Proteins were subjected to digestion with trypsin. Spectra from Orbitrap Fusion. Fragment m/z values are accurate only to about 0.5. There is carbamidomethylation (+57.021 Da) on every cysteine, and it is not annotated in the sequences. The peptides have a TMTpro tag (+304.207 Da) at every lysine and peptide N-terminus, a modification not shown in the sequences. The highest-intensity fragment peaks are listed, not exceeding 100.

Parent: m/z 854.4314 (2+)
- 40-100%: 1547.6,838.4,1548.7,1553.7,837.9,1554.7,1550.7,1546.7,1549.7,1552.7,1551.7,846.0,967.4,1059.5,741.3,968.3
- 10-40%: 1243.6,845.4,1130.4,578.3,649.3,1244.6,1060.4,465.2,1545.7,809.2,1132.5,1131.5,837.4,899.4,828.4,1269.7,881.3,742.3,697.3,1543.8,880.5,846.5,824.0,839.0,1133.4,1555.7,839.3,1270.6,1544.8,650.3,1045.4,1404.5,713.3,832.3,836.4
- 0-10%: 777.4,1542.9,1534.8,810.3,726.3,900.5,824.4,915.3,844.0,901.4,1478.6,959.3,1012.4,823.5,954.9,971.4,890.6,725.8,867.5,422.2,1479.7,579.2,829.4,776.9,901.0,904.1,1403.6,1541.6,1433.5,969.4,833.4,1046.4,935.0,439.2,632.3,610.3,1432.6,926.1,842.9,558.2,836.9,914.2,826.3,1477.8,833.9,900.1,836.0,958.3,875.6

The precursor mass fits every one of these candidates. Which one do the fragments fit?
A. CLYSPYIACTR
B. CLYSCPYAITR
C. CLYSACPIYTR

Choice C, CLYSACPIYTR.

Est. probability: 99%
Peak annotations: 422.2 (y3-17); 439.2 (y3); 465.2 (b1); 578.3 (b2); 579.2 (b2 M+1); 632.3 (y5-17); 649.3 (y5); 650.3 (y5 M+1); 713.3 (a3); 741.3 (b3); 742.3 (b3 M+1); 809.2 (y6); 828.4 (b4); 829.4 (b4 M+1); 845.4 (parent-18^2+); 880.5 (y7); 881.3 (b5-18); 899.4 (b5); 967.4 (y8); 1059.5 (b6); 1060.4 (b6 M+1); 1130.4 (y9); 1131.5 (y9 M+1); 1243.6 (y10); 1244.6 (y10 M+1); 1269.7 (b8); 1270.6 (b8 M+1); 1432.6 (b9); 1433.5 (b9 M+1)